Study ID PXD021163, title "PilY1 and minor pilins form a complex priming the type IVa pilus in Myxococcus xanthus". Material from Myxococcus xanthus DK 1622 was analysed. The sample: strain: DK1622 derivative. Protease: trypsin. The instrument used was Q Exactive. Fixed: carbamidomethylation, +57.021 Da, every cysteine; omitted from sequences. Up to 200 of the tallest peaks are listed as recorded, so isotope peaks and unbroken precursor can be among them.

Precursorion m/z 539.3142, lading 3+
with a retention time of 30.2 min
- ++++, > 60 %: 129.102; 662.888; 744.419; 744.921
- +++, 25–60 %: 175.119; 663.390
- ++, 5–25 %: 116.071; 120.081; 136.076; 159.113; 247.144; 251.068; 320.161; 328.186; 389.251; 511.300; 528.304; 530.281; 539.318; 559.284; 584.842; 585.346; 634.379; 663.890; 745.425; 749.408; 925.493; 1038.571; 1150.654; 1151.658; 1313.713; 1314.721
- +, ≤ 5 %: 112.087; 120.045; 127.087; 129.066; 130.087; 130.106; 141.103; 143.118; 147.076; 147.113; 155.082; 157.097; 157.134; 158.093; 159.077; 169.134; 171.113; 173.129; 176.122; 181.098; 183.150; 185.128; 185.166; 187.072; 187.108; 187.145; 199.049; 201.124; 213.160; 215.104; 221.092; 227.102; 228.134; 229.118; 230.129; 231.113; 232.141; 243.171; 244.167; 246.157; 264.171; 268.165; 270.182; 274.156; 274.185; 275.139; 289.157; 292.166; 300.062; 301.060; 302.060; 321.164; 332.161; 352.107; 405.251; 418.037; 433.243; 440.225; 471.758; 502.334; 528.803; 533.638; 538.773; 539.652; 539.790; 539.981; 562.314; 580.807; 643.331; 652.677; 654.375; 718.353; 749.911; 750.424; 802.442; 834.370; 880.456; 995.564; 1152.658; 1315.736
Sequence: KYGVILNLRPTADR 0.99
PTMs: none
Chemical formula: C72H122N22O20
Theoretical neutral mass: 1614.9206 Da
Mass error: +0.1 ppm
Share of listed intensity explained: 76%
Cleavages seen: 9 of 13
Protein match: Protein transporter, outer bacterial membrane secretin (Secretin) family (MXAN_3106, Q1D7R4)
Organism: Myxococcus xanthus
Explained peaks:
y13 2+	744.42
y12 2+	662.89
internal GV-CO	129.10
y13 2+ M+1	744.92
y1	175.12
y12 2+ M+1	663.39
y13 2+ M+2	745.43
Imm-Y	136.08
precursor 3+	539.32
y10 2+	584.84
y12 2+ M+2	663.89
y5	559.28
y10 2+ M+1	585.35
internal YGV	320.16
y9-NH3	1038.57
y11 2+	634.38
y9 2+	528.30
y10-NH3	1151.66
y10-H2O	1150.65
y8-NH3	925.49
b2	292.17
y9 2+ M+1	528.80
internal GVI	270.18
precursor 3+ M+1	539.65
internal YG	221.09
internal GV-CO M+1	130.11
b2-H2O	274.16
Imm-R-NH3	112.09
precursor-NH3 3+	533.64
internal VI-CO	185.17
y1 M+1	176.12
b2-NH3	275.14
y3 2+	181.10
internal AD-CO	159.08
internal VI	213.16
y10-NH3 M+1	1152.66
internal LN	228.13
y8 2+	471.76
a2	264.17
y12-NH3 2+	654.38
internal YGVI	433.24
y1-NH3	158.09
internal GV	157.10
internal YGV M+1	321.16
internal AD	187.07
b3-NH3	332.16